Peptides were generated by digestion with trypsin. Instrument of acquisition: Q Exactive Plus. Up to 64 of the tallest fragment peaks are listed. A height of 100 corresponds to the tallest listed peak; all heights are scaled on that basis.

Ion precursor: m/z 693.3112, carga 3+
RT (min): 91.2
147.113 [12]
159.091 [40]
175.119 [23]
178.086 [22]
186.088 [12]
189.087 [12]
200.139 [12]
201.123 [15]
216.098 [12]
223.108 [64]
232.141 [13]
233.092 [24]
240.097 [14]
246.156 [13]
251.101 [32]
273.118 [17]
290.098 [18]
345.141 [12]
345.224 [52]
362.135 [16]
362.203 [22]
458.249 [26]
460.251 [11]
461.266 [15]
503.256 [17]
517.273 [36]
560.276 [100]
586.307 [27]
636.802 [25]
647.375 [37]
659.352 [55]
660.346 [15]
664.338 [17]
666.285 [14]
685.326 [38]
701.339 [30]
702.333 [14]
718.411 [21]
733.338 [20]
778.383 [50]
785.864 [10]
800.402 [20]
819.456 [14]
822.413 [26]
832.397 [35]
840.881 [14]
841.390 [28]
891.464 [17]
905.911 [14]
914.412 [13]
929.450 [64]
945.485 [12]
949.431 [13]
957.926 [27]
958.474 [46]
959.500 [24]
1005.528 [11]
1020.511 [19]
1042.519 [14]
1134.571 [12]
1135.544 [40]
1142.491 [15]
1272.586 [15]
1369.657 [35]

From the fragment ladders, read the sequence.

The precursor has m/z 693.3112 and charge 3+, which gives a neutral mass of 2076.912 Da.

y ions: C-terminus first, starting mass water plus a proton (19.018):
y1 175.119: +156.101 = R
y2 232.141: +57.022 = G
y3 345.224: +113.083 = L/I
y4 460.251: +115.027 = D
y5 517.273: +57.022 = G
y6 664.338: +147.065 = F
y7 778.383: +114.045 = N
y8 891.464: +113.081 = L/I
y9 1020.511: +129.047 = E
y10 1135.544: +115.033 = D
y11 1272.586: +137.042 = H
y12 1369.657: +97.071 = P
Going from the last y ion to the whole peptide (MH+): 708.26 = unidentified residues

Together the steps give [708.26 Da]PHDELNFGDLGR, with each open stretch written as its mass. L = Leu or Ile.

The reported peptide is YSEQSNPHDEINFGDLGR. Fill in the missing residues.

708.26 = YSEQSN (calculated 708.271)
Peptide mass: 2076.914 Da (calculated).

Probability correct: 99%
Peak annotations:
- 175.119: y1
- 216.098: int QS
- 223.108: a2
- 232.141: y2
- 233.092: b2-H2O
- 251.101: b2
- 345.141: int SEQ
- 345.224: y3
- 362.135: b3-H2O
- 460.251: y4
- 517.273: y5
- 636.802: y11^2+
- 664.338: y6
- 685.326: y12^2+
- 733.338: y13-H2O^2+
- 778.383: y7
- 785.864: y14^2+
- 840.881: y15-H2O^2+
- 841.390: y15-NH3^2+
- 891.464: y8
- 905.911: y16-NH3^2+
- 914.412: y16^2+
- 949.431: y17-NH3^2+
- 957.926: y17^2+
- 1020.511: y9
- 1135.544: y10
- 1272.586: y11
- 1369.657: y12
Probable co-eluting peptide: AGTNIEVDGAPWR, charge 2, m/z 693.34; its peaks: y3 458.249, y5 586.307, y6 701.339, y7 800.402, y8 929.450